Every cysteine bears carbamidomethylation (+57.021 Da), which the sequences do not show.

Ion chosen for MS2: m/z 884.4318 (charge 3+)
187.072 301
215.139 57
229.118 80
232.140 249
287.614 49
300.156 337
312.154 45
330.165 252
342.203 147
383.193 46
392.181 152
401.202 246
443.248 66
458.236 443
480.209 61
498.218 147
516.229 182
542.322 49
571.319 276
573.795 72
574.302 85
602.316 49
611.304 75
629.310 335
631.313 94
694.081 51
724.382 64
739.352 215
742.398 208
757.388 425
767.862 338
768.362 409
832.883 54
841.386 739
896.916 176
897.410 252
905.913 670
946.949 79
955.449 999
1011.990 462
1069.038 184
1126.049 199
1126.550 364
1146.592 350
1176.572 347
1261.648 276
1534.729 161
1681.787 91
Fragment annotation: 232.140: y2 +GR, 458.236: y4 +PE, 571.319: y5 +L, 757.388: y7 +GE, 443.248: y8 2+ +K, 1146.592: y11 +GGF, 573.795: y11 2+, 631.313: y12 2+ +D, 739.352: y14 2+ +TD, 1534.729: y15 +G, 767.862: y15 2+, 1681.787: y16 +F, 841.386: y16 2+, 905.913: y17 2+ +E, 955.449: y18 2+ +V, 1011.990: y19 2+ +L, 1126.049: y21 2+ +DL, 1176.572: y22 2+ +T, 187.072: b2 +DA, 300.156: b3 +L, 401.202: b4 +T, 516.229: b5 +D, 629.310: b6 +L, 742.398: b7 +L, 832.883: y16-NH3 2+, 896.916: y17-H2O 2+, 897.410: y17-NH3 2+, 946.949: y18-NH3 2+, 383.193: b4-H2O, 498.218: b5-H2O, 611.304: b6-H2O, 724.382: b7-H2O, 215.139: internal LT, 229.118: internal DL, 312.154: internal LTD-H2O, 330.165: internal LTD, 342.203: internal DLL, 574.302: y11 2+ iso1, 768.362: y15 2+ iso1, 1126.550: y21 2+ iso1
Proposed peptides:
1. DALTDLLVEFGTDDGGFKGELPEGR	99%
Formula: C116H179N29O42
Bonds covered: 17 of 24
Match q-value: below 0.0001
Protein: Transcriptional activator protein Pur-beta (NEZAVI_LOCUS6127, A0A9P0MHL2)
Measured neutral mass: 2650.274 Da

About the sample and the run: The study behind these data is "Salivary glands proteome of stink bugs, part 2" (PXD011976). The sample was taken from Nezara viridula. Salivary gland proteomes of two phytophagous stink bugs, the invasive brown marmorated stink bug and the native southern green stink bug, were characterised by LC-MS/MS to compare salivary protein functions relevant to plant-insect interactions. This part of the dataset holds the southern green stink bug sample. Salivary glands from four mature females dissected, crushed and sonicated in extraction buffer; reduced, alkylated, cleaned up with a 2D Clean-Up Kit, digested in solution with trypsin; LC-MS/MS on Q Exactive Plus, positive ion mode. Recorded for this sample: material: salivary glands; sex and stage: mature female; extract: soluble protein extract, trypsin digest. Proteins were digested with trypsin. MS instrument: Q Exactive Plus.